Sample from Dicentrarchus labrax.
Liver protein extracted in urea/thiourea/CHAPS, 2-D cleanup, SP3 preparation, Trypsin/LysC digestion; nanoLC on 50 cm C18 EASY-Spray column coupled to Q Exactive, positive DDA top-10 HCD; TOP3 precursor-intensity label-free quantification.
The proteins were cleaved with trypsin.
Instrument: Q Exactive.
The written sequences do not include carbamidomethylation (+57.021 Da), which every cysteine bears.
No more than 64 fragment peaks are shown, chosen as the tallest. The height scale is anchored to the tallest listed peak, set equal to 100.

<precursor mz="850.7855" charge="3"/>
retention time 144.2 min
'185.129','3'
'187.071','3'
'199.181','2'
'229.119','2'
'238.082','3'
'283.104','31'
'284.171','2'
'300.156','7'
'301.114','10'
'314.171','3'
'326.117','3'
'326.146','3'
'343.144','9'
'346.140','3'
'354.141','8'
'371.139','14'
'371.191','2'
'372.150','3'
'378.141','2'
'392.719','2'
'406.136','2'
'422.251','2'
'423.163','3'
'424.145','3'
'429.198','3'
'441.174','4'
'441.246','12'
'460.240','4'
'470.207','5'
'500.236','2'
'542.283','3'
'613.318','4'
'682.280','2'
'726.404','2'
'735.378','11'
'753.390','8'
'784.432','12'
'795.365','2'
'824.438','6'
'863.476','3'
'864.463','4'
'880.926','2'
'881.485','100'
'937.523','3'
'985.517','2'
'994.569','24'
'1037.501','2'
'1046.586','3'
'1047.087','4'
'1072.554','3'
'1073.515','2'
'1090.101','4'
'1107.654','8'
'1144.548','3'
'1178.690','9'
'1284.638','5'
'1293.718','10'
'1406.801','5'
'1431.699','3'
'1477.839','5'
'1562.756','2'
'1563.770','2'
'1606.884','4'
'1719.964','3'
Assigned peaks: 881.49 y(8) | 283.10 b(3)-H2O | 994.57 y(9) | 784.43 y(7) | 441.25 y(8)^2 | 1293.72 y(12) | 301.11 b(3) | 1178.69 y(11) | 354.14 b(4)-H2O | 1107.65 y(10) | 300.16 int(ALD) | 1477.84 y(14) | 1406.80 y(13) | 1606.88 y(15) | 460.24 y(4) | 1090.10 y(21)^2 | 441.17 b(5)-H2O | 1047.09 y(20)^2 iso1 | 864.46 y(8)-NH3 | 863.48 y(8)-H2O | 372.15 b(4) | 187.07 b(2) | 185.13 int(AL) | 1144.55 b(12) | 314.17 int(LEA) | 1046.59 y(20)^2 | 1719.96 y(16) | 429.20 int(EALD) | 422.25 int(PPAR) | 229.12 int(LD) | 392.72 y(7)^2 | 371.19 int(ALDA) | 1073.52 b(11)
Best match: EGNASGTTLLEALDAILPPARPTDK
Reliability: 99%
Chemical formula: C110H184N30O39 | Mass error: +0.4 ppm | Explained intensity: 71% | Bonds covered: 15 of 24 | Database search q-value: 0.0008 | Observed mass: 2549.335 Da